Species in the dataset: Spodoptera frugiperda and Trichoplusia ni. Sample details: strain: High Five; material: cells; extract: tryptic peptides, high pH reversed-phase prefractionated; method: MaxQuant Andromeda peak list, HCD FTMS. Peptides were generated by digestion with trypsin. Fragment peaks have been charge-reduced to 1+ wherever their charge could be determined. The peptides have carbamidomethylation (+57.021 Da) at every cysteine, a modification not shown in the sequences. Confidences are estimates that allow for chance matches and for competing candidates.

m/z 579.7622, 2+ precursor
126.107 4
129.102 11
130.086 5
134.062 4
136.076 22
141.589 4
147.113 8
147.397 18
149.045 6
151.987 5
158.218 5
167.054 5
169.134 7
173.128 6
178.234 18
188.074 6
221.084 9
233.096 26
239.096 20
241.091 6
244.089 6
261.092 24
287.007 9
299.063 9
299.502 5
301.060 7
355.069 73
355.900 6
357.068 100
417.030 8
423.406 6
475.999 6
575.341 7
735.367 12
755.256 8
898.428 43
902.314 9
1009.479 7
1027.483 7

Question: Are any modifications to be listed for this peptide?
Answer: Nope.

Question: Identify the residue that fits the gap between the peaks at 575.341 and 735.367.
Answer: Here the gap is 160.026, a match for cysteine (C) with carbamidomethylation with its residue mass of 160.031.

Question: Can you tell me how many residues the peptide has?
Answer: 9 residues.

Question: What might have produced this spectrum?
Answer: MEYCTDVLK (0.99)

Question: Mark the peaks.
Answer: 129.102 is y1-H2O | 130.086 is y1-NH3 | 136.076 is Imm-Y | 147.113 is y1 | 233.096 is a2 | 261.092 is b2 | 575.341 is y5 | 735.367 is y6 | 898.428 is y7 | 1009.479 is y8-H2O | 1027.483 is y8

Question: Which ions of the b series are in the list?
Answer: b2.

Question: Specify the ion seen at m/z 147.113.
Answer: Assignment for m/z 147.113: y1, i.e. the last residue (K), charge 1+.